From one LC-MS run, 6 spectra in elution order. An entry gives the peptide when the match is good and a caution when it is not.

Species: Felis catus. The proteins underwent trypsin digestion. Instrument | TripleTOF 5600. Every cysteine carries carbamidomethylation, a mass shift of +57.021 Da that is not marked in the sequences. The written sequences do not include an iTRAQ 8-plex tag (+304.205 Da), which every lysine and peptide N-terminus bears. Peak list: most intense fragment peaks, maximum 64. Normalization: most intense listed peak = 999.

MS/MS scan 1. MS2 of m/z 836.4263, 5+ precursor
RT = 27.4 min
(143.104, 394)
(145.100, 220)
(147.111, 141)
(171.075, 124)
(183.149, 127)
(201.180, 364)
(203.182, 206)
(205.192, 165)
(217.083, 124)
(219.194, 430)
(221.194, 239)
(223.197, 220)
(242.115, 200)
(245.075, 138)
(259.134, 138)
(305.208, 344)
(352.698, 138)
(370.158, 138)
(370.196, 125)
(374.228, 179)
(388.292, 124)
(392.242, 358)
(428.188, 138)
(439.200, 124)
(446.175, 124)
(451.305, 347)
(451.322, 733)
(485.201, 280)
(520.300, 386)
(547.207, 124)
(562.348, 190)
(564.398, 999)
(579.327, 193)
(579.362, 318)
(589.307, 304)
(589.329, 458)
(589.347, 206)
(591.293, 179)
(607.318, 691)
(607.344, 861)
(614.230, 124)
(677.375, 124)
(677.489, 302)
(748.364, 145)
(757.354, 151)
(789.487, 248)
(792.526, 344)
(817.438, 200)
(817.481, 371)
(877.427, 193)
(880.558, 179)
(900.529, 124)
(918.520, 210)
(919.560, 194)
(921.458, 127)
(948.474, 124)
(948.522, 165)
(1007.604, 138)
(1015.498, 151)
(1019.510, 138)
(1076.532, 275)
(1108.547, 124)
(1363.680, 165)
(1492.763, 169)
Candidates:
1. SAGSPLTSDQDEKPSGQDESTAGTSEQSDILK | fairly high
Chemical formula: C152[13C]21H285N46[15N]3O69
Calculated mass: 4177.0914 Da
Neutral mass: 4177.095 Da
Fragment ions:
242.115 internal GSP
392.242 b1
451.322 y1
485.201 internal PSGQD
520.300 b3
564.398 y2
589.329 b4-H2O
607.344 b4
677.375 internal DEK
677.489 y3
792.526 y4
817.481 b6
918.520 b7
1007.604 y6
1363.680 b11

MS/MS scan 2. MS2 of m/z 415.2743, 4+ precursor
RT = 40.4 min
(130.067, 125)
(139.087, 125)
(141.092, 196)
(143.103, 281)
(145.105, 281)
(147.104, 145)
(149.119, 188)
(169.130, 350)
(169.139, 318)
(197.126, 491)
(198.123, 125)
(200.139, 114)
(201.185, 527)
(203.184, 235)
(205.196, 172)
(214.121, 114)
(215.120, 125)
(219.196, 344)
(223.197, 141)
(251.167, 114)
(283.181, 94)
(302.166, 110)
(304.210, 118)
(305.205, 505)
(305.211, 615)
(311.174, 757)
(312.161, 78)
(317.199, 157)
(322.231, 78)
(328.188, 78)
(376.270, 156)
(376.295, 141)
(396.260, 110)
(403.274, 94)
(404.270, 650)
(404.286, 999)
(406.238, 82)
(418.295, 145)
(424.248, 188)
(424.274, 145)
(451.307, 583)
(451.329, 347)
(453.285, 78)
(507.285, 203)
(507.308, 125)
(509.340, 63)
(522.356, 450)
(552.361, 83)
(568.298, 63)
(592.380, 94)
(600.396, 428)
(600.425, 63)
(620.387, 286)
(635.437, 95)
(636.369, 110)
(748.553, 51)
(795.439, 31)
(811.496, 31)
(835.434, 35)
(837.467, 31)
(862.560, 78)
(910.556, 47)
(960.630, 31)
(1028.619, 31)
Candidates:
1. VPVPVNLLAK | fairly high
Chemical formula: C64[13C]14H136N18[15N]2O18
Calculated mass: 1657.0752 Da
Neutral mass: 1657.068 Da
Fragment ions:
305.211 intact tag
404.286 b1
451.307 y1
522.356 y2
600.396 b3
635.437 y3
862.560 y5
910.556 b6

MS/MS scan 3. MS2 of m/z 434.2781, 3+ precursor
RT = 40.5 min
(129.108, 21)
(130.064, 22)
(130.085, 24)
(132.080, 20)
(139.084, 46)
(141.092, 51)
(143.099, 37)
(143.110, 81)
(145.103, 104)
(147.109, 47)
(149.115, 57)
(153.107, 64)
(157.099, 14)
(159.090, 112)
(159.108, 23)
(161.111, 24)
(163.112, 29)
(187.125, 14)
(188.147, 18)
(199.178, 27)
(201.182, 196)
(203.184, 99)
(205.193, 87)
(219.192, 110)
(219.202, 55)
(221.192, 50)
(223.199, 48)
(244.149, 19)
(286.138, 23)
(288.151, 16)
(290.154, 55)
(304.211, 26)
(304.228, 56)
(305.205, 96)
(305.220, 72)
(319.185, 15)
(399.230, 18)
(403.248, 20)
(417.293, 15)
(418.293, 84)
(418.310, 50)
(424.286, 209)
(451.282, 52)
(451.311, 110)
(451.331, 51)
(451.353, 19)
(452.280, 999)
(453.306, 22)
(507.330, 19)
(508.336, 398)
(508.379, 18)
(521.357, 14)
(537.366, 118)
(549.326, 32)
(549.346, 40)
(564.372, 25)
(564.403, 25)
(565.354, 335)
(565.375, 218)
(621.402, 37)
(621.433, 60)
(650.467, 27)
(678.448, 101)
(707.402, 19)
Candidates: no peptide assigned
Neutral mass: 1299.812 Da

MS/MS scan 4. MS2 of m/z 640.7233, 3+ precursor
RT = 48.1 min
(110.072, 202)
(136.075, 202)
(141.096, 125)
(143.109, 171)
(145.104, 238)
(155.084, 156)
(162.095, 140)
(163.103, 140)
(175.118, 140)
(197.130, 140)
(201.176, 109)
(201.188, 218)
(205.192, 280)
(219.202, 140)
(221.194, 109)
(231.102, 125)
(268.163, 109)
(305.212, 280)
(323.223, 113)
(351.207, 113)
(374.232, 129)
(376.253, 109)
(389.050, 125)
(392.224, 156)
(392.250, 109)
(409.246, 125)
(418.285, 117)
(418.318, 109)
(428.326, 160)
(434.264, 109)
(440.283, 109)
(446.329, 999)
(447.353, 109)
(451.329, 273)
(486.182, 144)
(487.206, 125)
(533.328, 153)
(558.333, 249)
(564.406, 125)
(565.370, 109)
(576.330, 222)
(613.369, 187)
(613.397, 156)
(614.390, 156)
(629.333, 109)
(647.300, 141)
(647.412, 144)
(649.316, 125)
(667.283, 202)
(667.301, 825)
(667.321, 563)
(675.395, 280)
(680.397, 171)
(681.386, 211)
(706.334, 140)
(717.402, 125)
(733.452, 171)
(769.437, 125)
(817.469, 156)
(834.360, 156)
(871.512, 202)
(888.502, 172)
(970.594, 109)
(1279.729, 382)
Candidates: no reliable match
Neutral mass: 1919.148 Da

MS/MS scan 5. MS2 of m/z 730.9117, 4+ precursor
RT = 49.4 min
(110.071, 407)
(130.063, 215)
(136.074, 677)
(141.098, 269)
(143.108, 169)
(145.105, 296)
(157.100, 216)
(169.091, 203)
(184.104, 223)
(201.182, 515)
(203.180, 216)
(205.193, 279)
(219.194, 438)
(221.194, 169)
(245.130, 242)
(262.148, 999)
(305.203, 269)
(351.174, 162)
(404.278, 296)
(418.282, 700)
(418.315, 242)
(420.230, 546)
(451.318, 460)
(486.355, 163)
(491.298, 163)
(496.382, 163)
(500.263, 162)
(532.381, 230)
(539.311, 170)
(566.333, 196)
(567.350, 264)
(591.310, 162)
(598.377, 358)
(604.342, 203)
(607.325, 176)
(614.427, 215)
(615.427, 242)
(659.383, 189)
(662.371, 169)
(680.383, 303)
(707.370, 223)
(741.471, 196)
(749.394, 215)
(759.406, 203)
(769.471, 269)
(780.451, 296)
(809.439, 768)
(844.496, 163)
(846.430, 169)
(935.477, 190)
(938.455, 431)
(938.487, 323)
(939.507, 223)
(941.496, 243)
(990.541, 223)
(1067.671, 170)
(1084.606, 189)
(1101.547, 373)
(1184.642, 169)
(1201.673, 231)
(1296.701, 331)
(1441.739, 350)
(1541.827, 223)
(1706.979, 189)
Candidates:
1. DFIEEYITAYPNRPMVLLK | low
Neutral mass: 2919.618 Da
Fragment ions:
136.074 immonium Y
451.318 y1
539.311 a2
662.371 b3-H2O
680.383 b3
809.439 b4
938.487 b5
1101.547 b6
1706.979 y12

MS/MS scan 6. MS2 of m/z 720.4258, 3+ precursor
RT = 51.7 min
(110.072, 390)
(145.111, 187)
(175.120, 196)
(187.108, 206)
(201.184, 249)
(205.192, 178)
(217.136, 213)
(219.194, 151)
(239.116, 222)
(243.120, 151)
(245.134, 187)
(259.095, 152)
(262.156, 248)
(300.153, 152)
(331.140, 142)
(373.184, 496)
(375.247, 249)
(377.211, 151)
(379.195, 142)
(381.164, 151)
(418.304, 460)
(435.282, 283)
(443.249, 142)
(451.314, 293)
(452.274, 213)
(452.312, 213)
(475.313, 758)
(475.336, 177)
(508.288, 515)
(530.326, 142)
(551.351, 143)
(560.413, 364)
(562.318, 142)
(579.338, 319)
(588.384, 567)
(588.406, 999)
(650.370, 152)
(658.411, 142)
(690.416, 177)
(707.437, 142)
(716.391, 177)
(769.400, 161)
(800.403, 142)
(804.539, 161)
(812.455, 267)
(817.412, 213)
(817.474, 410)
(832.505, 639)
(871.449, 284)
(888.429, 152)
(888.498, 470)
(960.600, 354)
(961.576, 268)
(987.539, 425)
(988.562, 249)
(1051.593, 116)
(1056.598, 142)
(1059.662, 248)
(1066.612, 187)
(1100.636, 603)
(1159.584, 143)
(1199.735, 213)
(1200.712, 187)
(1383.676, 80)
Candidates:
1. LGLPFQVLVATHAGLYR | high
Chemical formula: C95[13C]7H163N26[15N]O24
Calculated mass: 2158.2569 Da
Neutral mass: 2158.256 Da
Fragment ions:
110.072 immonium H
175.120 y1
418.304 b1
475.313 b2
508.288 y4
560.413 a3
579.338 y5
588.406 b3
716.391 y6
800.403 y7-NH3
871.449 y8-NH3
960.600 b6
987.539 y9
1059.662 b7
1100.636 y10